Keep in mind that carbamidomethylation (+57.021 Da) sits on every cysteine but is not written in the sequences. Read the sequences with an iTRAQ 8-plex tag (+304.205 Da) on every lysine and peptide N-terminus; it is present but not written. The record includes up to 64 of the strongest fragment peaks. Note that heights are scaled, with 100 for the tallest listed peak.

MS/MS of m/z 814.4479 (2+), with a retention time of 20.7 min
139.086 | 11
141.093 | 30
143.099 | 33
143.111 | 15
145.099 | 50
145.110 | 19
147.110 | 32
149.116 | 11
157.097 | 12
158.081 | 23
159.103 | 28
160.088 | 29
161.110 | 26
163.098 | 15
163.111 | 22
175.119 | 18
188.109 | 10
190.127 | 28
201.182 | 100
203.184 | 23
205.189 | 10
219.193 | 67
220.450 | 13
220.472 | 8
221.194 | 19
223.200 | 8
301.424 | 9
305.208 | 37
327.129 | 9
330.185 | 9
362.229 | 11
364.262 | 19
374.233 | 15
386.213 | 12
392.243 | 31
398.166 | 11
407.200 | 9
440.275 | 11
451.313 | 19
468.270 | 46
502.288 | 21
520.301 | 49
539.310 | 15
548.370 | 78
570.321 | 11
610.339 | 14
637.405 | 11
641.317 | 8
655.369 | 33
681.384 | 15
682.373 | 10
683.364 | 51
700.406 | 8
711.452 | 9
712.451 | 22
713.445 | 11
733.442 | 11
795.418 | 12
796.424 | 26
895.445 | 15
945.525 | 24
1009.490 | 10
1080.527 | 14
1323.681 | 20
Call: SQYPDNAPK (99%)
PTMs: only the fixed ones
Error: -0.9 ppm
Source protein: Ankyrin-2-like (C7M84_009642, A0A423T6A9)
Protein positions: 1556-1564
Protein's organism: Penaeus vannamei
Precursor neutral mass: 1626.881 Da
Peaks accounted for: 327.129: internal PDN | 392.243: b1 | 398.166: internal PDNA | 451.313: y1 | 502.288: b2-H2O | 520.301: b2 | 548.370: y2 | 655.369: a3 | 683.364: b3 | 733.442: y4 | 895.445: b5 | 945.525: y6 | 1009.490: b6 | 1080.527: b7

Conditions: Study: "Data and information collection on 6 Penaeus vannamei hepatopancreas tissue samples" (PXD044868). The sample under study is from Penaeus vannamei. Recorded for this sample: material: hepatopancreas; treatment: white spot syndrome virus infection; time: 12 h post infection. enzyme=trypsin. MS used: Q Exactive HF.